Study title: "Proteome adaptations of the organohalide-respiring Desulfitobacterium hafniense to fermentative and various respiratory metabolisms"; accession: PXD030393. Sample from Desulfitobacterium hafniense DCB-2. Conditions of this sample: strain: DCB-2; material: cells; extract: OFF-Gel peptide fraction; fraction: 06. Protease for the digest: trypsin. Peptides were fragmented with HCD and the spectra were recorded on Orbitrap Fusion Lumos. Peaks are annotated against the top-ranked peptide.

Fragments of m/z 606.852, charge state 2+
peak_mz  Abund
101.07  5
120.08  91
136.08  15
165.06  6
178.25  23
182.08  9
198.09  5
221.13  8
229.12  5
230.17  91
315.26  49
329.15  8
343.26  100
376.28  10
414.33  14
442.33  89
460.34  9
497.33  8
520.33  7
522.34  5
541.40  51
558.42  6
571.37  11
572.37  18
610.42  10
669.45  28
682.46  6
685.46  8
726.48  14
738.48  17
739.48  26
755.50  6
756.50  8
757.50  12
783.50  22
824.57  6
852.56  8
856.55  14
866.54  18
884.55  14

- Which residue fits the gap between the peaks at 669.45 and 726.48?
  Delta = 57.03; match: glycine (G) (residue mass 57.02).

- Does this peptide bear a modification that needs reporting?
  Yes. Reportable: a TMT 6/10/11-plex tag on the N-terminus.

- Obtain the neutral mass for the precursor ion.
  Taking the proton mass 1.00728 off the m/z and then multiplying by 2 gives 1211.689 Da.

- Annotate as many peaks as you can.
  immonium Q at 101.07, immonium F at 120.08, immonium Y at 136.08, y1 at 182.08, cleaved tag at 230.17, a1 at 315.26, y2 at 329.15, b1 at 343.26, a2 at 414.33, b2 at 442.33, b3 at 541.40, b4 at 669.45, b5 at 726.48, b6 at 783.50, a7 at 856.55, b7-H2O at 866.54, b7 at 884.55

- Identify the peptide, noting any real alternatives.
    [+229.1629]-IVVQGGTFY: firm, 99%

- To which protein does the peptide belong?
  CoA-substrate-specific enzyme activase (Dhaf_2933, B8FYN3), residues 534 to 542.

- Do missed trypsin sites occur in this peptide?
  None were missed.

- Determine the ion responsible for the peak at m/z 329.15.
  For m/z 329.15, the assignment is y2: the last 2 residues (FY), charge 1+.